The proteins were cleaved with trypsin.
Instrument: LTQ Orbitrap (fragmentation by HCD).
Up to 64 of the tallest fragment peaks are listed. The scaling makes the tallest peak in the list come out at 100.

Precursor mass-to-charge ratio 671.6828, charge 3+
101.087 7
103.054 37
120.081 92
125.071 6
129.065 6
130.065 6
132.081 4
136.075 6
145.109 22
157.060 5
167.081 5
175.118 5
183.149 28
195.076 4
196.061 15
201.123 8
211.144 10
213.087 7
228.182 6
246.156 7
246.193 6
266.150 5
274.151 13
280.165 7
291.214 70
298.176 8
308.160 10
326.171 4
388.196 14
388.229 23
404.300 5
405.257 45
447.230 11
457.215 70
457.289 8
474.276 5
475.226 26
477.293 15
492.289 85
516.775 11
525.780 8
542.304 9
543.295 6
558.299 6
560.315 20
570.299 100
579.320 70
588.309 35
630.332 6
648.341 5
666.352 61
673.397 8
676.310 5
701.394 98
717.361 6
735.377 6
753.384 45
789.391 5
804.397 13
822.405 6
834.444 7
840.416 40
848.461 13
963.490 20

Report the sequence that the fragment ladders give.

A neutral mass of 2012.027 Da follows from the precursor at m/z 671.6828 with charge 3+.

y ladder from the C-terminus, baseline water + proton = 19.018:
y1 291.214: +272.196 = K(+144.10)
y2 405.257: +114.043 = N
y3 492.289: +87.032 = S
y4 579.320: +87.031 = S
y5 666.352: +87.032 = S
y6 753.384: +87.032 = S
y7 840.416: +87.032 = S
Interval from the last y ion to the full peptide (MH+): 1172.62 = a stretch of undetermined residues

b ions: N-terminus first, starting mass one proton (1.007):
b1 274.151: +273.144 = E with the terminal +144.10
b2 388.196: +114.045 = N
b3 475.226: +87.030 = S
b4 588.309: +113.083 = L/I
b5 701.394: +113.085 = L/I
b6 848.461: +147.067 = F
b7 963.490: +115.029 = D

The complement of y 840.416 lies 210.14 from b 963.490: a gap consistent with L/I + P

Partial sequence: [iTRAQ4plex]-ENSLLFD<210.14>SSSSSNK[iTRAQ4plex]. I and L are not distinguished.

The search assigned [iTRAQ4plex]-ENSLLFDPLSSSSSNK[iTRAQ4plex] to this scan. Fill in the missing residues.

The gap of 210.14 is PL, calculated 210.137.
Calculated mass 2012.031 Da; observed 2012.027 Da.

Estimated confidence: 99%
Annotation: immonium F = 120.081, intact tag = 145.109, internal PL-CO = 183.149, internal SL = 201.123, internal PL = 211.144, internal DP = 213.087, a1+ = 246.156, b1+ = 274.151, internal PLS-H2O = 280.165, y1+ = 291.214, internal PLS = 298.176, internal DPL = 326.171, b2+ = 388.196, y2-NH3+ = 388.229, y2+ = 405.257, a3+ = 447.230, b3-H2O+ = 457.215, y3-H2O+ = 474.276, b3+ = 475.226, y3+ = 492.289, y9-H2O++ = 516.775, y9++ = 525.780, a4+ = 560.315, b4-H2O+ = 570.299, y4+ = 579.320, b4+ = 588.309, y5-H2O+ = 648.341, y5+ = 666.352, a5+ = 673.397, b5+ = 701.394, y6-H2O+ = 735.377, y6+ = 753.384, y7-H2O+ = 822.405, y7+ = 840.416, b6+ = 848.461, b7+ = 963.490